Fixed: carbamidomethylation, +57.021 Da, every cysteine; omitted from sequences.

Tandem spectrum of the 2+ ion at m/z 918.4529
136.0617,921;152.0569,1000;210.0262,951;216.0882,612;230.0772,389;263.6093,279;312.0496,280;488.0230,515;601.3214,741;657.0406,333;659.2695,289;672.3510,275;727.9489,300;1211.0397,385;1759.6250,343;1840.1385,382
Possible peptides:
1. DNVESTNKYLAPVEEK, weak, 60%
Annotation: 230.08 [b2+] | 601.32 [y5+] | 672.35 [y6+]

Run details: The biological material was derived from Staphylococcus aureus. Recorded for this sample: material: cytoplasmic proteins; method: label-free nanoLC-MS/MS. The proteins underwent trypsin digestion.